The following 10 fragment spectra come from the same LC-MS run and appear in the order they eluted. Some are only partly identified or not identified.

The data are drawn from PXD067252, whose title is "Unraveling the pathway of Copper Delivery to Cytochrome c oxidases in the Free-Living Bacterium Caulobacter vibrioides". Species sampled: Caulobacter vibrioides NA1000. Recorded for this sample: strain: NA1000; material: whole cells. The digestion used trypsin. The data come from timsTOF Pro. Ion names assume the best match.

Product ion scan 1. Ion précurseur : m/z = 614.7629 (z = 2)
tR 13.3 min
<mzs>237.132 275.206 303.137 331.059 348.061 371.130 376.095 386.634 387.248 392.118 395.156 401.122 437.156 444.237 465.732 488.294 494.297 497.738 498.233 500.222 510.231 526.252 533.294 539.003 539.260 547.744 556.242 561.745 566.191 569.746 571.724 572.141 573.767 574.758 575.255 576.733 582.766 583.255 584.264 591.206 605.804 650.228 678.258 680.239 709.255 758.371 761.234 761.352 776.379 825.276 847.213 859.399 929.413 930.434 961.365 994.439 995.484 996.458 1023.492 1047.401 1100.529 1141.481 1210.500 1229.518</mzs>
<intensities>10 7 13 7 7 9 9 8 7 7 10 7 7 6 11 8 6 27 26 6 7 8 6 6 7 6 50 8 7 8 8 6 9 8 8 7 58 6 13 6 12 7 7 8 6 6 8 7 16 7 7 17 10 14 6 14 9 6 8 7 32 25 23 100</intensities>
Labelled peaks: 275.206 -> y2, 533.294 -> y4, 776.379 -> y6, 994.439 -> y8, 497.738 -> y8^2, 1141.481 -> y9, 825.276 -> b7, 758.371 -> y6-H2O, 465.732 -> y8-CH4SO^2, 582.766 -> precursor-CH4SO^2
Candidates, best first:
#1 SM[Oxidation]AM[Oxidation]NEEEKK - strong
Precursor mass error: +0.1 ppm | Intensity explained: 22% | From protein: ATP-dependent zinc metalloprotease FtsH (ftsH, B8H444)

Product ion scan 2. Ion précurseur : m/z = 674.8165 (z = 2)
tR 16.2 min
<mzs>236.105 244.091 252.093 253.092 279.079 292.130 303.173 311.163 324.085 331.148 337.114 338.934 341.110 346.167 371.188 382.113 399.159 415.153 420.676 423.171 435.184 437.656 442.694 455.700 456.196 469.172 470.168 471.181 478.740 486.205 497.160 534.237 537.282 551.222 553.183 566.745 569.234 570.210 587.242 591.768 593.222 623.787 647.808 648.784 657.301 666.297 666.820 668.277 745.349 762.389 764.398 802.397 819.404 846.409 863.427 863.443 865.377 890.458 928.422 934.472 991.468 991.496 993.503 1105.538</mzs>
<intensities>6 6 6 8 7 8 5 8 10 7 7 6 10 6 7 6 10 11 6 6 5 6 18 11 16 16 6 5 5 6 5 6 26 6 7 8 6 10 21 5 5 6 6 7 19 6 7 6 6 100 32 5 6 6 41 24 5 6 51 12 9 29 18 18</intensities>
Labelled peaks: 303.173 -> y2, 537.282 -> y4, 762.389 -> y6, 863.443 -> y7, 934.472 -> y8, 991.496 -> y9, 1105.538 -> y10, 244.091 -> b2, 415.153 -> b4, 587.242 -> b6, 745.349 -> y6-NH3, 846.409 -> y7-NH3, 341.110 -> b3-NH3, 469.172 -> b5-NH3, 569.234 -> b6-H2O, 570.210 -> b6-NH3, 865.377 -> b9-H2O, 666.297 -> precursor-NH3^2, 292.130 -> int YQ
Candidates, best first:
#1 DQNGATPQAYQR - very strong
Precursor mass error: +1.3 ppm | Intensity explained: 42% | From protein: TonB-dependent outer membrane receptor (CCNA_02106, A0A0H3C874)

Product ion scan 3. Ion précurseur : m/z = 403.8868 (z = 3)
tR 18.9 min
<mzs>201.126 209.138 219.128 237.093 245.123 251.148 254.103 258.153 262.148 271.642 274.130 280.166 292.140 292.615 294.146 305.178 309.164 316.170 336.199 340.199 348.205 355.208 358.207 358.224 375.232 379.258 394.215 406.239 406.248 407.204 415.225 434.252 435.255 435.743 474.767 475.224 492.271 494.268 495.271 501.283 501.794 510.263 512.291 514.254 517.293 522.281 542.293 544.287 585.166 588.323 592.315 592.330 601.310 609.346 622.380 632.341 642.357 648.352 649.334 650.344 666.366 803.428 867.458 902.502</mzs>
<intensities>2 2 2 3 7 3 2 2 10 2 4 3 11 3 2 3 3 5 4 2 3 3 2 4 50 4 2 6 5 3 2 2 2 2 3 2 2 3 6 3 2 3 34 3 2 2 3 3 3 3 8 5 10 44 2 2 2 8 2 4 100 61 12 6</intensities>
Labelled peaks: 262.148 -> y2, 375.232 -> y3, 512.291 -> y4, 609.346 -> y5, 305.178 -> y5^2, 666.366 -> y6, 803.428 -> y7, 902.502 -> y8, 501.283 -> y9^2, 544.287 -> b5, 601.310 -> b6, 245.123 -> y2-NH3, 358.207 -> y3-NH3, 495.271 -> y4-NH3, 592.315 -> y5-NH3, 648.352 -> y6-H2O, 649.334 -> y6-NH3, 492.271 -> y9-H2O^2, 280.166 -> a3, 251.148 -> int HL, 292.140 -> int HGP, 348.205 -> int PHL
Candidates, best first:
#1 [Gln->pyro-Glu]-QPVVHGPHLSR - very strong
Precursor mass error: -2.4 ppm | Intensity explained: 74% | From protein: DUF599 domain-containing protein (CCNA_01070, A0A0H3C5G8)

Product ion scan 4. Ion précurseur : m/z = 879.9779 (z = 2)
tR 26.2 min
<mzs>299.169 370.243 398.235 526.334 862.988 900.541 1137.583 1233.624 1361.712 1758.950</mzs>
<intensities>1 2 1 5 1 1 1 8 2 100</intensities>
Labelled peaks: 1233.624 -> y10, 1361.712 -> y11, 398.235 -> b5, 526.334 -> b6, 370.243 -> a5, 1758.950 -> precursor
Candidates, best first:
#1 VIGGAKPYIQSNNLER - weak

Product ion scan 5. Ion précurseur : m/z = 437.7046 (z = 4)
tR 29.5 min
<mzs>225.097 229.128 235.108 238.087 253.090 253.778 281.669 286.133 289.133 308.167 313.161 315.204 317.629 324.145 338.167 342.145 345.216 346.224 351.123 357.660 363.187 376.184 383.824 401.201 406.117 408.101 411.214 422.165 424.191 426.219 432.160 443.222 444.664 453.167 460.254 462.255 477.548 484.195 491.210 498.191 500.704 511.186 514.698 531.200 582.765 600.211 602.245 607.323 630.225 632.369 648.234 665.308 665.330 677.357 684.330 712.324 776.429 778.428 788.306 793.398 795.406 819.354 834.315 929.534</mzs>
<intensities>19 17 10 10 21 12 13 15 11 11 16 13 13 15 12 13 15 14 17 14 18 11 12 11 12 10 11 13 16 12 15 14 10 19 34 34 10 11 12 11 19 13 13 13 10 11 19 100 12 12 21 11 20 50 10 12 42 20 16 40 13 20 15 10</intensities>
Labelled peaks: 460.254 -> y4, 607.323 -> y5, 793.398 -> y6, 308.167 -> b3, 235.108 -> b6^3, 229.128 -> y2-NH3, 443.222 -> y4-NH3, 582.765 -> y9-H2O^2
Candidates, best first:
#1 IGHEEHDHWFDVAR - strong
Precursor mass error: +1.7 ppm | Intensity explained: 21% | From protein: Acetyltransferase flmH (flmH, A0A0H3C854)

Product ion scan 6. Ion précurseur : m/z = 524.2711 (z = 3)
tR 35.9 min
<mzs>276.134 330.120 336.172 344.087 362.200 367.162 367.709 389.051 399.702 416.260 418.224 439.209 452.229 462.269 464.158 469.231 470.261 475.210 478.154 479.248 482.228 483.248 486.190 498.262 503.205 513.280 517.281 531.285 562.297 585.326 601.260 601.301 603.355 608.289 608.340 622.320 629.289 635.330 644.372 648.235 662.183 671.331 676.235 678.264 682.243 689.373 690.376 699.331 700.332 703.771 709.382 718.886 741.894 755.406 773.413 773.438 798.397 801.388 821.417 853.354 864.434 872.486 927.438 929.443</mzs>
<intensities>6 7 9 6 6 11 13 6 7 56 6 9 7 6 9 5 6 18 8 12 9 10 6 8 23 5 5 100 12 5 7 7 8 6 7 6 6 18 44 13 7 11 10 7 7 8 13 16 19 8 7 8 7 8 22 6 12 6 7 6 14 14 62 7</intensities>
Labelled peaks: 416.260 -> y4, 531.285 -> y5, 644.372 -> y6, 773.413 -> y7, 872.486 -> y8, 503.205 -> b4, 699.331 -> b6, 798.397 -> b7, 399.702 -> b7^2, 927.438 -> b8, 513.280 -> y5-H2O, 755.406 -> y7-H2O, 439.209 -> b4-CH4SO, 635.330 -> b6-CH4SO, 475.210 -> a4, 671.331 -> a6
Candidates, best first:
#1 AM[Oxidation]FHPVVEIDGIAR - strong
Precursor mass error: -3.7 ppm | Intensity explained: 53% | From protein: NAD-specific glutamate dehydrogenase GdhZ (gdhZ, A0A0H3C571)

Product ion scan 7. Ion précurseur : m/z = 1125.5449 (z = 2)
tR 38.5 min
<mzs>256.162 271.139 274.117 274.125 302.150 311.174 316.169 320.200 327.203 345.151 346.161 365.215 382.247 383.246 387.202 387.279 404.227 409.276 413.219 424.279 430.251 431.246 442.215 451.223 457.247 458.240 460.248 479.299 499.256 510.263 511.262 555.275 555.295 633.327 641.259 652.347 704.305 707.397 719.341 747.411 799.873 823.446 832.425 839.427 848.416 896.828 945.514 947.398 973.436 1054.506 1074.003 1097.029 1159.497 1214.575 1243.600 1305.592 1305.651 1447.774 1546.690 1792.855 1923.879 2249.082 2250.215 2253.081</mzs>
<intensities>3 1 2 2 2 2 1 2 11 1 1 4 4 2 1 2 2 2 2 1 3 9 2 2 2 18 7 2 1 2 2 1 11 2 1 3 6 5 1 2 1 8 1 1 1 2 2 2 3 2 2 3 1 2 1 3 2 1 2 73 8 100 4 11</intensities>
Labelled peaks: 404.227 -> y4, 973.436 -> y9, 1159.497 -> y11, 799.873 -> y16^2, 848.416 -> y17^2, 1792.855 -> y18, 1923.879 -> y19, 1054.506 -> y21^2, 256.162 -> b3, 327.203 -> b4, 458.240 -> b5, 555.295 -> b6, 652.347 -> b7, 387.202 -> y4-NH3, 316.169 -> int LAM, 413.219 -> int LAMP
Candidates, best first:
#1 AALAMPPPAGLTGEGAYYDAASR - strong
Precursor mass error: -1.5 ppm | Intensity explained: 39% | From protein: Cyclase homology domain protein (CCNA_01481, A0A0H3C870)

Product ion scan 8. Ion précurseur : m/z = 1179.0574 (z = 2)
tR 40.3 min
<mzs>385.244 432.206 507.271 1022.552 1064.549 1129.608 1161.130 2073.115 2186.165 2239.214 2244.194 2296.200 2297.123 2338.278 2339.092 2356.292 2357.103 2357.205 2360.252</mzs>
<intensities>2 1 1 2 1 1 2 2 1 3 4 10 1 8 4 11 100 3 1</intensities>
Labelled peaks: 507.271 -> b5, 2357.103 -> precursor
Candidates, best first:
#1 HALANGPDNAMGDIQAC[Carbamidomethyl]VDFLK - weak

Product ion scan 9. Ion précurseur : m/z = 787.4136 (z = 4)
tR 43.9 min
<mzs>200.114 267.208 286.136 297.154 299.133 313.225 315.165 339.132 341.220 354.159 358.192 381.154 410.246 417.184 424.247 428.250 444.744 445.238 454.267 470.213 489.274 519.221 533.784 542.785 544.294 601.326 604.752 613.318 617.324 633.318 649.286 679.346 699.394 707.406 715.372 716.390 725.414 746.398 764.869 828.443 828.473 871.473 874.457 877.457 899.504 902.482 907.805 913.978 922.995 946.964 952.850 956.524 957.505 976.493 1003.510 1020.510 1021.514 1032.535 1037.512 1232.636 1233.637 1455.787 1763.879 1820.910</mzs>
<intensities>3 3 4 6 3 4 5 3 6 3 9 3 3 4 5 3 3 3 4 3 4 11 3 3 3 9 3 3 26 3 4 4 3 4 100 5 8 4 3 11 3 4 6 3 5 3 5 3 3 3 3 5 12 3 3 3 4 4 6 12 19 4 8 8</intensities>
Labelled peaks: 489.274 -> y4, 715.372 -> y6, 358.192 -> y6^2, 828.443 -> y7, 899.504 -> y8, 956.524 -> y9, 542.785 -> y10^2, 913.978 -> y17^2, 315.165 -> b3, 428.250 -> b4, 725.414 -> b7, 922.995 -> b17^2, 533.784 -> y10-H2O^2, 297.154 -> b3-H2O, 410.246 -> b4-H2O, 707.406 -> b7-H2O, 871.473 -> b8-NH3, 679.346 -> int PTVYAF
Candidates, best first:
#1 VQSIPTVYAFVDGRPVDAFQGALPESQVR - strong
Precursor mass error: +1.8 ppm | Intensity explained: 43% | From protein: Thioredoxin (CCNA_00109, A0A0H3C5Z7)
Likely also present: VAGLPVYQLLGGAC[Carbamidomethyl]R (2+, m/z 787.43): 341.220 -> b4, 746.398 -> y7, 874.457 -> y8, 1037.512 -> y9, 1233.637 -> y11

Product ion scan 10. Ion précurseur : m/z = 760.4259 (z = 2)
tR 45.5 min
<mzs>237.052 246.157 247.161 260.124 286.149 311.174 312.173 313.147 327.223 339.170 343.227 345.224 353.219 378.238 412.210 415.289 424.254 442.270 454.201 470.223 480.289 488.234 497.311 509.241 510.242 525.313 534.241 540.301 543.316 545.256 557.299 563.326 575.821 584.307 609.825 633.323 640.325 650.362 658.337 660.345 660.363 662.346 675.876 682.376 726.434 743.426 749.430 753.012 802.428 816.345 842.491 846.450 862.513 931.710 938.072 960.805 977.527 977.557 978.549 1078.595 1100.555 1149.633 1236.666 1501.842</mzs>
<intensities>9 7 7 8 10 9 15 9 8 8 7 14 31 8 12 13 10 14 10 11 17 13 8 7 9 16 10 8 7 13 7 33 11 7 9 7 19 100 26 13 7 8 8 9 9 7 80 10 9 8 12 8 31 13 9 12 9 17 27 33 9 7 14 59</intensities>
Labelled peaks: 246.157 -> y2, 345.224 -> y3, 563.326 -> y5, 650.362 -> y6, 749.430 -> y7, 862.513 -> y8, 977.527 -> y9, 1078.595 -> y10, 1149.633 -> y11, 1236.666 -> y12, 442.270 -> b5, 543.316 -> b6, 658.337 -> b7, 633.323 -> y6-NH3, 609.825 -> y12-H2O^2, 353.219 -> b4-H2O, 424.254 -> b5-H2O, 525.313 -> b6-H2O, 640.325 -> b7-H2O, 260.124 -> int SAT
Candidates, best first:
#1 LGLSATDLVSFAVAR - very strong
Precursor mass error: -2.2 ppm | Intensity explained: 49% | From protein: FAD-dependent dehydrogenase (CCNA_01490, A0A0H3C7H0)